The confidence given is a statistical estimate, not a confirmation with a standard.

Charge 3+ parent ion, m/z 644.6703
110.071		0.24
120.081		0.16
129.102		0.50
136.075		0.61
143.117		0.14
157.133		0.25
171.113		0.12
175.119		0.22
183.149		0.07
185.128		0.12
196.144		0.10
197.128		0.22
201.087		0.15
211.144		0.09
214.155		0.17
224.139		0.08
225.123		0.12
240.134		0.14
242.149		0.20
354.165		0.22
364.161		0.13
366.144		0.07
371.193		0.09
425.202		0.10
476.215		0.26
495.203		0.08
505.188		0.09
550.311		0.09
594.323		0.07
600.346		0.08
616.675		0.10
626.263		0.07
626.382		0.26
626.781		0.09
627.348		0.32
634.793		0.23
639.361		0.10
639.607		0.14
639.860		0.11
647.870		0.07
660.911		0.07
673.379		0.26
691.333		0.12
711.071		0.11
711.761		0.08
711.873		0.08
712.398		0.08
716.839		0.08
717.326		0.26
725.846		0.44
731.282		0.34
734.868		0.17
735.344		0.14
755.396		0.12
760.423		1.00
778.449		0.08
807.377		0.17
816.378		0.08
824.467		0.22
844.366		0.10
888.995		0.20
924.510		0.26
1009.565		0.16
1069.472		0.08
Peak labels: y4 476.215; y9 1069.472; b2 185.128; b3 242.149; y1-H2O 129.102; b3-H2O 224.139; a2 157.133; a3 214.155; imm. Y 136.075
Top candidate: AIGAVPLIQGEYMIPCEK
Confidence: 40%
Not ruled out: none of these (prob. 60%)
Measured neutral mass: 1930.989 Da

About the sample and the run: The study covers Homo sapiens and Mus musculus. The proteins underwent trypsin digestion. Fragmentation method: HCD.